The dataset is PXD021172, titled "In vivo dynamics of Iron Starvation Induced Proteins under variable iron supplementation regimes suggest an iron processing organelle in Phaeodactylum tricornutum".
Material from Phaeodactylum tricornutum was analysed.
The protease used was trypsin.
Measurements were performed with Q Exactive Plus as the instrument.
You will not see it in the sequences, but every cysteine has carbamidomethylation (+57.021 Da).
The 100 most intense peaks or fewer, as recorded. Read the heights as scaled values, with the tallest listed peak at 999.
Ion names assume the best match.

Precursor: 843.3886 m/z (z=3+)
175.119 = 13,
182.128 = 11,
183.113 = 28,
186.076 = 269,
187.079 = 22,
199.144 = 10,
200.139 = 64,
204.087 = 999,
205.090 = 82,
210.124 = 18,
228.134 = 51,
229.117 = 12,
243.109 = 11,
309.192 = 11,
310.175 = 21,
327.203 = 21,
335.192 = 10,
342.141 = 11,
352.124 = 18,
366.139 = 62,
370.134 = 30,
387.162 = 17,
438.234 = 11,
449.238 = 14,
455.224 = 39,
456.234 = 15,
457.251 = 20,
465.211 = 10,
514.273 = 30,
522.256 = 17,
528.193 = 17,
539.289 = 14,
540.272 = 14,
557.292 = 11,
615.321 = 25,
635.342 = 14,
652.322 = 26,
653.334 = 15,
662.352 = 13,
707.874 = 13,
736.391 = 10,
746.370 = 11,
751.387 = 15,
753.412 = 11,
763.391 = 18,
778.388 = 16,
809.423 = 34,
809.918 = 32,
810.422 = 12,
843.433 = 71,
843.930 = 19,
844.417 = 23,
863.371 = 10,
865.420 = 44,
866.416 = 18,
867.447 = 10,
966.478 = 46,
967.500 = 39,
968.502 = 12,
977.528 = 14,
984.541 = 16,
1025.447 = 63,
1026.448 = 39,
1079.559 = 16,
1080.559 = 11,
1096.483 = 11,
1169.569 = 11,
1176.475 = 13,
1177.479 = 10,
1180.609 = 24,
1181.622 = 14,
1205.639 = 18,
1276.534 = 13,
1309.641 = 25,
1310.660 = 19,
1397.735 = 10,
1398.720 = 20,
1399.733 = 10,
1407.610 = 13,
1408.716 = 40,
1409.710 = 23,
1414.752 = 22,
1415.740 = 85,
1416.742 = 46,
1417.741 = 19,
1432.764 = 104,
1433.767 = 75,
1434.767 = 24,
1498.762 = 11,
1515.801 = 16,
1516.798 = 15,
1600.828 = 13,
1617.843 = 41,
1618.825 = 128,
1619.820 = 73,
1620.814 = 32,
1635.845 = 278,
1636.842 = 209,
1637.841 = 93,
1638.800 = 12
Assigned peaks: y3 at 335.192; y4 at 449.238; y6 at 662.352; y7 at 763.391; y9 at 977.528; y11 at 1205.639; b2 at 228.134; b3 at 327.203; b5 at 557.292; b9 at 984.541; y7-17 at 746.370; b2-18 at 210.124; b3-18 at 309.192; b3-17 at 310.175; b4-18 at 438.234; b5-18 at 539.289; b5-17 at 540.272; b7-18 at 753.412; b8-18 at 867.447; b9-17 at 967.500; a2 at 200.139; HexNAc-H2O oxonium at 186.076; HexNAc oxonium at 204.087; HexHexNAc oxonium at 366.139; Hex2HexNAc oxonium at 528.193; Y0 at 1432.764; Y1 at 1635.845; int. VV at 199.144; int. VE at 229.117; HexNAc-H2O oxonium iso1 at 187.079; HexNAc oxonium iso1 at 205.090; b9-17 iso1 at 968.502; Y0 iso1 at 1433.767; Y0 iso2 at 1434.767; Y1 iso1 at 1636.842; Y1 iso2 at 1637.841
Peptide call: QVVETLTNVN[Glycan:HexNAc3Hex3]STK 90%
Modifications: an N-glycan of composition HexNAc3Hex3 on N10
Formula: C102H174N20O53
Precursor error: -3.8 ppm
Share of listed intensity explained: 62%
Protein: Uncharacterized protein (PTTT1_LOCUS30580, A0A8J9X5B4)
Position in protein: 104-116
Taxon: Phaeodactylum tricornutum
Observed mass: 2527.144 Da
Order not fixed by the main ion series: Q1-V2, N8-V9, S11-K13